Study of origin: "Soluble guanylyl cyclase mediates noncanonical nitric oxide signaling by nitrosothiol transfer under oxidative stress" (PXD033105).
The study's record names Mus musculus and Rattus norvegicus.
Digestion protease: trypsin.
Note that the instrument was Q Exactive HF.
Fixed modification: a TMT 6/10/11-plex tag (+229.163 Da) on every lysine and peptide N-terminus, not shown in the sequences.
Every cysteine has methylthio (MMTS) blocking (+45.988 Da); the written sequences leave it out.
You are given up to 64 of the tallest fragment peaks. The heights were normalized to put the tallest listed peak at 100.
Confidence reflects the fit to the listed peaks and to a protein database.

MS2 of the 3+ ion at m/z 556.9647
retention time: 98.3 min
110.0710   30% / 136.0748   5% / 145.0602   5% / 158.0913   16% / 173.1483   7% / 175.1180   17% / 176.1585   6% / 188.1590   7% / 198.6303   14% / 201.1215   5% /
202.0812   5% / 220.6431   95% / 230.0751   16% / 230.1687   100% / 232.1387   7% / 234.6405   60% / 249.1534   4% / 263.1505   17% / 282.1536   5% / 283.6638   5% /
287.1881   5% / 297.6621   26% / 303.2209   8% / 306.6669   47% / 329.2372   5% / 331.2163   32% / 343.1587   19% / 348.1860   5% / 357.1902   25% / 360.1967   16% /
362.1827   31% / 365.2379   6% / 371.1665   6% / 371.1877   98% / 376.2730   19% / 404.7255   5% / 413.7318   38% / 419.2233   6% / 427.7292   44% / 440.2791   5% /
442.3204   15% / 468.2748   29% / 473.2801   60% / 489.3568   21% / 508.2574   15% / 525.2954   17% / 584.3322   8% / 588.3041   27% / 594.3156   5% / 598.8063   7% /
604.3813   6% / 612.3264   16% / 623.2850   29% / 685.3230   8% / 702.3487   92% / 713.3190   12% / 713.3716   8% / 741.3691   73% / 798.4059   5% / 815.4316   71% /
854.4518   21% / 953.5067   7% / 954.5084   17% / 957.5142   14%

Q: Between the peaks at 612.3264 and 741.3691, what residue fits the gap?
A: The difference is 129.0427, which corresponds to glutamate (E), residue mass 129.0426.

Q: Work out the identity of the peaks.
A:
  175.12 y1 +R
  232.14 y2 +G
  360.20 y3 +Q
  473.28 y4 +L
  588.30 y5 +D
  702.35 y6 +N
  815.43 y7 +I
  331.22 b1 +T
  468.27 b2 +H
  234.64 b2²⁺
  525.30 b3 +G
  263.15 b3²⁺
  612.33 b4 +S
  306.67 b4²⁺
  741.37 b5 +E
  371.19 b5²⁺
  854.45 b6 +I
  427.73 b6²⁺
  598.81 b9²⁺ +IND
  158.09 y1-NH3
  685.32 y6-NH3
  798.41 y7-NH3
  594.32 b4-H2O
  297.66 b4-H2O²⁺
  362.18 b5-H2O²⁺
  303.22 a1
  440.28 a2
  584.33 a4
  713.37 a5
  145.06 int. GS
  202.08 int. ND-CO
  230.08 int. ND
  343.16 int. IND
  110.07 imm. H
  230.17 cleaved tag

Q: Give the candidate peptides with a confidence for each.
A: THGSEIINDLQGR
Reliability: secure
Could also be: none found

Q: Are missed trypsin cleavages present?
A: It has none.